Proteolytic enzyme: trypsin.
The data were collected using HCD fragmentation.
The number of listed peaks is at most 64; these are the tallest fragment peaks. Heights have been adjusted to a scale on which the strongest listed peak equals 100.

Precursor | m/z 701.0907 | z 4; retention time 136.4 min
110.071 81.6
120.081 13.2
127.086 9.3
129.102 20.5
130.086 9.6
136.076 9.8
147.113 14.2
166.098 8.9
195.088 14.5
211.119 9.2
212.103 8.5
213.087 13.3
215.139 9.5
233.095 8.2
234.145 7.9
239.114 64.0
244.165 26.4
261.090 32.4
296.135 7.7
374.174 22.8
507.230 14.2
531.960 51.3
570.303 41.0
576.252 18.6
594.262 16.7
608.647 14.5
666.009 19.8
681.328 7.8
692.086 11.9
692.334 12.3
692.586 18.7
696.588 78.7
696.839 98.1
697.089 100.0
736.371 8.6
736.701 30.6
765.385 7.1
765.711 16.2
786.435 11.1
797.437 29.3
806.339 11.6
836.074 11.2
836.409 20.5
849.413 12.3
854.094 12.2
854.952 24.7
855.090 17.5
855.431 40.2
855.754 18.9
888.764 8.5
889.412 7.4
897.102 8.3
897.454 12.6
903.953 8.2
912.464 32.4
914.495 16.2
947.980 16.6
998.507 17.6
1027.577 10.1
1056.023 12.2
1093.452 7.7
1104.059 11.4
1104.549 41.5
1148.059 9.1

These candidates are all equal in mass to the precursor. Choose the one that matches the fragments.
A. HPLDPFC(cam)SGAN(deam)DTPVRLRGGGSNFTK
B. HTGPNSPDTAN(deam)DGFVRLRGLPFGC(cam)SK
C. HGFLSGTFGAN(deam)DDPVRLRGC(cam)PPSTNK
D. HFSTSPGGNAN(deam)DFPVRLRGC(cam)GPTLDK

HTGPNSPDTAN(deam)DGFVRLRGLPFGC(cam)SK, candidate B. Ion matches (b and y): 2 for A, 25 for B, 3 for C and 2 for D.

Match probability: 99%
Assignments: 697.089 p-NH3++++ isotope; 696.839 p-NH3++++; 110.071 imm(H); 696.588 p-H2O++++; 239.114 b2; 531.960 y14+++; 1104.549 y20++; 570.303 y15+++; 855.431 y24+++ isotope; 912.464 y16++; 736.701 y20+++; 797.437 y14++; 854.952 y15++; 129.102 y1-H2O; 836.409 y23+++ isotope; 666.009 y18+++; 576.252 b6-H2O; 998.507 y18++; 855.090 y24+++; 594.262 b6; 947.980 y17++; 765.711 y21+++; 608.647 y16+++; 507.230 b5; 147.113 y1; 213.087 internal PD; 120.081 imm(F); 1056.023 y19++; 806.339 b8; 836.074 y23+++; 130.086 y1-NH3; 211.119 a2; 1148.059 y21++; 888.764 y25+++; 212.103 internal PN; 903.953 y16-NH3++; 234.145 y2; 1093.452 b11; 296.135 b3